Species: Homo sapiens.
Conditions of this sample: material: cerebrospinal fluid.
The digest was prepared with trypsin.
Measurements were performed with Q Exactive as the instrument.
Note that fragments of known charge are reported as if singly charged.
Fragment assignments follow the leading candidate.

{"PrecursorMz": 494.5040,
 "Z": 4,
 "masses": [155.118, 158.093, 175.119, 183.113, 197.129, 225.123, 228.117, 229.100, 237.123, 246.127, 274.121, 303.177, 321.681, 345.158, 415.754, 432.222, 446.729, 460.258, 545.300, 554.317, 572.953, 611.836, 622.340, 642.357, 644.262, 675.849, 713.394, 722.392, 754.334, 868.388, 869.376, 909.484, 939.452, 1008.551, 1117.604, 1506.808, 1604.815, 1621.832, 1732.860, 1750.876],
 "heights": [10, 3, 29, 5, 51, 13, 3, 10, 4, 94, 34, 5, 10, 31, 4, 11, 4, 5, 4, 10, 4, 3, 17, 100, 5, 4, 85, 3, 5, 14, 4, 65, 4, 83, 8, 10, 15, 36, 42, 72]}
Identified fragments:
y1: 175.119
y5: 622.340
y7: 909.484
y8: 1008.551
y9++: 554.317
y11++: 675.849
y12: 1506.808
y13: 1621.832
y14: 1750.876
b2: 225.123
b6: 754.334
y1-NH3: 158.093
y7-NH3++: 446.729
y13-NH3: 1604.815
y14-H2O: 1732.860
a2: 197.129
Match: (-17.03)-QLEDRENVVMRPNHVR
Match probability: 0.99
Elemental formula: C82H135N29O26S; Theoretical neutral mass: 1973.9854 Da; Precursor mass error: +0.8 ppm; Bonds covered: 10 of 15; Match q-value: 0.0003; Protein match: WAP, Kazal, immunoglobulin, Kunitz and NTR domain-containing protein 2 (WFIKKN2, Q8TEU8); Protein positions: 246-261; Protein's organism: Homo sapiens; Order not shown by the fragments: Q1-L2, M10-R11, P12-V15